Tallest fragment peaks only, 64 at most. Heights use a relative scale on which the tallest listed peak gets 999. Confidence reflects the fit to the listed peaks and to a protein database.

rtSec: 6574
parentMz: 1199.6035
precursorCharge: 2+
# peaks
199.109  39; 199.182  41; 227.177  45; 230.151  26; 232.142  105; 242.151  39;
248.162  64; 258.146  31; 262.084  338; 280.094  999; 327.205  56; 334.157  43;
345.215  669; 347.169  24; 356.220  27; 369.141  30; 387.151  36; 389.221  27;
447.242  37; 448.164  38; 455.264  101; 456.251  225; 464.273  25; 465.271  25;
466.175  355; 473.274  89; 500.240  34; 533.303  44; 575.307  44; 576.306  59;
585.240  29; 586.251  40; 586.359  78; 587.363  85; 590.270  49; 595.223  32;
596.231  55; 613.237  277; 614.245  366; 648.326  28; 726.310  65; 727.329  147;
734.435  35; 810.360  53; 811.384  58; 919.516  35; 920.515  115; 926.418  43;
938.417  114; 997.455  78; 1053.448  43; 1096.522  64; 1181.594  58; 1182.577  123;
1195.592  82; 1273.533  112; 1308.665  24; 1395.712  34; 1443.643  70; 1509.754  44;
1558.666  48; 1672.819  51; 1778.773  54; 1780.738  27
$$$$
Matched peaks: [(648.326, "y6"), (811.384, "y7"), (926.418, "y8"), (997.455, "y9"), (1096.522, "y10"), (1195.592, "y11"), (1395.712, "y13"), (1509.754, "y14"), (1672.819, "y15"), (227.177, "b2"), (356.220, "b3"), (258.146, "y2-H2O"), (199.182, "a2")]
Likeliest peptide: ILEEQLYNSIVVADYDSAVEK - fairly high, 90%
Modified residues: none
Elemental formula: C107H168N24O38
Monoisotopic mass: 2397.1951 Da
Share of listed intensity explained: 10%
Bonds covered: 11 of 20
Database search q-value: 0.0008
Termini: one end was not made by the enzyme
Order not fixed by the main ion series: E4-L6, S9-I10, D16-K21

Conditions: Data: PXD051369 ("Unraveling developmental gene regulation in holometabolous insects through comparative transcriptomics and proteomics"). Sample: Bombyx mori. Sample details: material: whole animal; time: egg, freshly laid (white); stage: egg. Cleavage enzyme: trypsin. Measured on Orbitrap Exploris 480 (HCD).